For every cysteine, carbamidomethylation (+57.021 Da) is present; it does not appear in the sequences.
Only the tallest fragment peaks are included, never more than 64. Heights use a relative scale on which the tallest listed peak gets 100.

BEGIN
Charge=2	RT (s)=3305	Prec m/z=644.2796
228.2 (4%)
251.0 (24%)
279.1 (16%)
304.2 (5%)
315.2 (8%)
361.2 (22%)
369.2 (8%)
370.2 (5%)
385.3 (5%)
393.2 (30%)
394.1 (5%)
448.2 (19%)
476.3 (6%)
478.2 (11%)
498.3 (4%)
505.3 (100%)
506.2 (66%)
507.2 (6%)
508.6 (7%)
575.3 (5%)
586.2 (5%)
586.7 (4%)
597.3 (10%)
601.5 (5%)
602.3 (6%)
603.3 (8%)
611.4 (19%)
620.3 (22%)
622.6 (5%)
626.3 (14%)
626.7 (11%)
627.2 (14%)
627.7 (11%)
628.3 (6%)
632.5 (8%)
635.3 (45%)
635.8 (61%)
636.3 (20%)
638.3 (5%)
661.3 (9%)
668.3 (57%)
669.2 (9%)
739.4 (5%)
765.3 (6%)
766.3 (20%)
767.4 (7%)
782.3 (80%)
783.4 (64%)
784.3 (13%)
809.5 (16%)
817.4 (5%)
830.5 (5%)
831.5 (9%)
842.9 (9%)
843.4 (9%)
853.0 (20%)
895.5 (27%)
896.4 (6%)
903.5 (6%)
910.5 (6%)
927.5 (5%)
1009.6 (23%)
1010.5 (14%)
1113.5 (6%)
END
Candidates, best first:
- DYNLNYGSGER | 0.99
Modifications: none; Elemental formula: C54H78N16O21; Matched intensity: 54%; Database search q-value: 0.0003; Source protein: Hypoxanthine phosphoribosyltransferase (AB1Y20_008214, A0AB34IWJ2); Precursor neutral mass: 1286.545 Da; Residues the ladder does not order: none
Annotation: y_2 304.2, y_3 361.2, y_4 448.2, y_5 505.3, y_6 668.3, y_7 782.3, y_8 895.5, y_9 1009.6, y_10++ 586.7, b_2 279.1, b_3 393.2, b_5 620.3, b_8 927.5, b_10 1113.5, b_5-H2O 602.3, b_5-NH3 603.3, b_6-NH3 766.3, b_8-NH3 910.5, a_2 251.0, a_4 478.2, p-H2O++ 635.3, b_3 13C 394.1, y_6 13C 669.2, b_6-NH3 13C 767.4, y_8 13C 896.4, y_9 13C 1010.5

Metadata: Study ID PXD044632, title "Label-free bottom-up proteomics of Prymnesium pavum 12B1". This one is from Prymnesium parvum. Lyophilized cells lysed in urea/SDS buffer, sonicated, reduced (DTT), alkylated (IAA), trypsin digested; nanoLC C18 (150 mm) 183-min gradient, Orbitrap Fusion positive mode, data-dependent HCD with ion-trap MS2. Conditions of this sample: strain: 12B1; material: lyophilized cell pellet; extract: tryptic peptides (urea/SDS lysate). Proteins were proteolysed with trypsin. Acquisition details: instrument Orbitrap Fusion, fragmentation CID. Fragment masses are of low resolution, good to about 0.5 m/z.